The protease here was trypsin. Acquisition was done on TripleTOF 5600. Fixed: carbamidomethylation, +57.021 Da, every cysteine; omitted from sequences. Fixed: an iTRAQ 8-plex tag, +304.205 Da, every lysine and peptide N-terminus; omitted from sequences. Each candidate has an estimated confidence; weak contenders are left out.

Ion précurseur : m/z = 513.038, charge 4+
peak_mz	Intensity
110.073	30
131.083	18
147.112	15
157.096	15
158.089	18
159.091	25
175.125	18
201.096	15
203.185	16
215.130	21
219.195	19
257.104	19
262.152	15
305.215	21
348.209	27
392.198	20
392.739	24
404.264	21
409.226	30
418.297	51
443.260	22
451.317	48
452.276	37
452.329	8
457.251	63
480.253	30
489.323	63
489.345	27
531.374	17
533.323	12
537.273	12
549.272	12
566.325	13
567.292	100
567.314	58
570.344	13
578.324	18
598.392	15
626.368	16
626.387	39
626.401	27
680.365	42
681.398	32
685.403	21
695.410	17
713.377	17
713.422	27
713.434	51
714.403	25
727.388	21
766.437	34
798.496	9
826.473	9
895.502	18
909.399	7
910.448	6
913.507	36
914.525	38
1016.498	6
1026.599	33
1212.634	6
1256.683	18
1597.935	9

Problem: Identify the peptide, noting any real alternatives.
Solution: LAHSAELETILSAFSR
Confidence: 99%

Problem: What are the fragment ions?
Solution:
m/z 262.152: y2
m/z 409.226: y3
m/z 480.253: y4
m/z 567.292: y5
m/z 680.365: y6
m/z 418.297: b1
m/z 626.387: b3
m/z 713.422: b4
m/z 392.739: b5 2+
m/z 913.507: b6
m/z 457.251: b6 2+
m/z 1026.599: b7
m/z 578.324: b8 2+
m/z 1256.683: b9
m/z 392.198: y3-NH3
m/z 549.272: y5-H2O
m/z 695.410: b4-H2O
m/z 348.209: b4-H2O 2+
m/z 766.437: b5-H2O
m/z 895.502: b6-H2O
m/z 598.392: a3
m/z 110.073: imm(H)
m/z 305.215: whole tag